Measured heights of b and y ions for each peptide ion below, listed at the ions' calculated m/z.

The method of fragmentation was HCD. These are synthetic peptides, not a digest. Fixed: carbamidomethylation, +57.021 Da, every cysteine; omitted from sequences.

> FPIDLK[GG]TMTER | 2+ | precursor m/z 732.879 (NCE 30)
175.119 13 y1
245.128 34 b2
304.162 4 y2
358.213 9 b3
405.209 9 y3
473.239 15 b4
496.763 4 y7^2+
536.250 9 y4
554.277 4 y8^2+
586.324 5 b5
610.819 9 y9^2+
637.297 35 y5
659.345 100 y10^2+
828.461 6 b6
879.435 35 y6
992.519 28 y7
1060.550 4 b8
1107.546 83 y8
1220.630 39 y9
1317.683 7 y10

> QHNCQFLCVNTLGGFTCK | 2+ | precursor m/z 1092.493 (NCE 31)
147.113 7 y1
266.125 54 b2
307.143 53 y2
380.168 15 b3
408.191 61 y3
540.198 15 b4
555.260 12 y4
612.281 31 y5
669.302 100 y6
782.387 32 y7
815.325 11 b6
883.434 30 y8
997.477 53 y9
1096.546 15 y10
1256.576 47 y11
1369.660 12 y12

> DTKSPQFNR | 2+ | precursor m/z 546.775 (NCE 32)
175.119 4 y1
217.082 3 b2
289.162 2 y2
331.174 8 y5^2+
345.177 4 b3
432.209 15 b4
436.230 5 y3
438.738 15 y7^2+
489.262 10 y8^2+
529.262 1 b5
564.289 4 y4
661.342 100 y5
748.374 84 y6
876.469 11 y7

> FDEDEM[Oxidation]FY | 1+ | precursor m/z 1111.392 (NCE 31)
182.081 11 y1
263.103 100 b2
329.150 63 y2
476.185 53 y3
507.172 99 b4
636.215 82 b5
720.255 11 y5
783.250 28 b6
930.319 6 b7

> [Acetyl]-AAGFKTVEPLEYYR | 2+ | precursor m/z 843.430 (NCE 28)
175.119 7 y1
185.092 10 b2
242.114 76 b3
338.182 2 y2
389.182 23 b4
501.246 13 y3
517.277 2 b5
618.325 20 b6
630.288 5 y4
649.343 28 y10^2+
717.393 9 b7
722.877 6 y11^2+
751.388 11 y12^2+
786.906 22 y13^2+
840.425 75 y6
846.436 12 b8
969.468 47 y7
1068.536 42 y8
1169.584 100 y9
1185.615 3 b11
1297.679 31 y10
1444.747 3 y11